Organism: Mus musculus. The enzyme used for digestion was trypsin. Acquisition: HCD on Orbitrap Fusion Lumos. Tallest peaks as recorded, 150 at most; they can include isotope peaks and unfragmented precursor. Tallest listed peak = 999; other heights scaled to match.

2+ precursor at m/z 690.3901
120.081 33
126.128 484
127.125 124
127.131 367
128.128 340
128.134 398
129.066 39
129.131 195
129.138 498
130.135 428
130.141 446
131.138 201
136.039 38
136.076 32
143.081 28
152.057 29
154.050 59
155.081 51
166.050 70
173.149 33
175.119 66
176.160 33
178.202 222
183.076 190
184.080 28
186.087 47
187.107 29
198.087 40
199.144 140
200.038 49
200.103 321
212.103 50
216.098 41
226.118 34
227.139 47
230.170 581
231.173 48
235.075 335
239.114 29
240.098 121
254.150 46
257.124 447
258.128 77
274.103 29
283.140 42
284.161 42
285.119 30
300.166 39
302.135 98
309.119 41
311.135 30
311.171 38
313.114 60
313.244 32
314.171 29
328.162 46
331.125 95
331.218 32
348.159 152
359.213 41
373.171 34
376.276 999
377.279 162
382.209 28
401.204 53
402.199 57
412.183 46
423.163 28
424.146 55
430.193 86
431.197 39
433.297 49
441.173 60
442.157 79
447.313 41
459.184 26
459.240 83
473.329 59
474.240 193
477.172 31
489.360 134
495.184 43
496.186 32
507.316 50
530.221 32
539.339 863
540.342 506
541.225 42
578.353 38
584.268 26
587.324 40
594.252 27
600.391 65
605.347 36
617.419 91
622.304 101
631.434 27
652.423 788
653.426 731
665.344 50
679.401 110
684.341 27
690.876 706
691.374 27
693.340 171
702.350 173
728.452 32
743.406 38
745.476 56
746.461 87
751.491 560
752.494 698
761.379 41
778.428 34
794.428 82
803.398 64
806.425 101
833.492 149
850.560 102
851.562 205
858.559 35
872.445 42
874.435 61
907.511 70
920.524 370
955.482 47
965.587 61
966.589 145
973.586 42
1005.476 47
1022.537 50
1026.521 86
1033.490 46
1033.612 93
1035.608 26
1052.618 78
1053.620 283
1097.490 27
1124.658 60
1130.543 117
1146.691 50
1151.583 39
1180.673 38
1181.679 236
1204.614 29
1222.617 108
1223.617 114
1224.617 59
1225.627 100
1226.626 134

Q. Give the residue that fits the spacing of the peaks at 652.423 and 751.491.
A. The distance between the peaks is 99.068, which fits the residue mass of valine (V), 99.068.

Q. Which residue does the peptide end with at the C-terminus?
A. Lysine [K].

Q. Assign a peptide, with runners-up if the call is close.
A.
1. AQGASDVVLYK(+229.16) (0.99)

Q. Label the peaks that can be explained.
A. 376.276 = y1+ | 539.339 = y2+ | 652.423 = y3+ | 230.170 = whole tag | 751.491 = y4+ | 540.342 = y2+ isotope | 129.138 = reporter ion | 126.128 = reporter ion | 257.124 = b3+ | 130.141 = reporter ion | 130.135 = reporter ion | 128.134 = reporter ion | 127.131 = reporter ion | 128.128 = reporter ion | 200.103 = b2+ | 131.138 = reporter ion | 129.131 = reporter ion | 183.076 = b2-NH3+ | 377.279 = y1+ isotope | 127.125 = reporter ion | 240.098 = b3-NH3+ | 850.560 = y5+ | 302.135 = internal SDV | 331.125 = internal GASD | 1052.618 = y7+ | 258.128 = b3+ isotope | 965.587 = y6+ | 401.204 = internal SDVV | 231.173 = whole tag isotope | 328.162 = b4+ | 216.098 = internal GAS | 198.087 = internal GAS-H2O | 300.166 = a4+ | 1180.673 = y9+ | 373.171 = internal ASDV | 530.221 = b6+ | 136.076 = Y immonium | 311.135 = b4-NH3+ | 239.114 = b3-H2O+ | 274.103 = internal ASD | 314.171 = internal DVV | 184.080 = b2-NH3+ isotope

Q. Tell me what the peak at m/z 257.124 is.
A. Ion b3+ is the peak at m/z 257.124: the first 3 residues (AQG), charge 1+.

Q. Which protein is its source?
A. Phenylalanine--tRNA ligase beta subunit (Farsb, Q9WUA2), residues 54 to 64.